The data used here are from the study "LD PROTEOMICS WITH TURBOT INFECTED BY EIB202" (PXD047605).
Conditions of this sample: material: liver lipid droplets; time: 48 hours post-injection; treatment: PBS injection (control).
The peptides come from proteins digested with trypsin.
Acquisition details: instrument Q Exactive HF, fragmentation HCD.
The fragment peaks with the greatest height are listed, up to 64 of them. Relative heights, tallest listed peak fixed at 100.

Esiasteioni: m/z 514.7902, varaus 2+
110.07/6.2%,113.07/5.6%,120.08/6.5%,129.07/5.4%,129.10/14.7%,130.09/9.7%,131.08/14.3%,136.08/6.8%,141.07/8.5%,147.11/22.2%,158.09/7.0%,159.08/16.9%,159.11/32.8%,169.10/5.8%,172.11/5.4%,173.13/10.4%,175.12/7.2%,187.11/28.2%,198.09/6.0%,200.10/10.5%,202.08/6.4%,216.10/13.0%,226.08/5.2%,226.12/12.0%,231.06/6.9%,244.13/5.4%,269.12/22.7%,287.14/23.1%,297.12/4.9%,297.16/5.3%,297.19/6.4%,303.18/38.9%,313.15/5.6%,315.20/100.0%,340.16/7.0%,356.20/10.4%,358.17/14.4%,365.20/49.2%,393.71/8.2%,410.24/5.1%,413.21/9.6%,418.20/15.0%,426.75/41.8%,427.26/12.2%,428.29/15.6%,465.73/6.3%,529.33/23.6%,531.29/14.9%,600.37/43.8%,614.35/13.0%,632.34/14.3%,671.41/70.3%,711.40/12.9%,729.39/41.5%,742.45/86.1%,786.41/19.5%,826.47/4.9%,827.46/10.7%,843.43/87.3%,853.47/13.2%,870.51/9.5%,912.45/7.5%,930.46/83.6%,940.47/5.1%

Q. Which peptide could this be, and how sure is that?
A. ASQAAATLPAK (confidence 99%)

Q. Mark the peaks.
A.
y1: 147.11
y3: 315.20
y4: 428.29
y5: 529.33
y6: 600.37
y7: 671.41
y8: 742.45
y9: 870.51
b2: 159.08
b3: 287.14
b4: 358.17
y1-H2O: 129.10
y1-NH3: 130.09
y3-H2O: 297.19
y9-NH3: 853.47
y9-H2O++: 426.75
b2-H2O: 141.07
b3-H2O: 269.12
b4-H2O: 340.16
a2: 131.08
int(PA): 169.10
int(QA-CO): 172.11
int(SQ-H2O): 198.09
int(QA): 200.10
int(SQ): 216.10
Likely also present: VSGGPTLDQR (2+), giving y1 175.12, b2 187.11, b3 244.13, y2 303.18, y4 531.29, y5 632.34, y6 729.39, y8 843.43, y9 930.46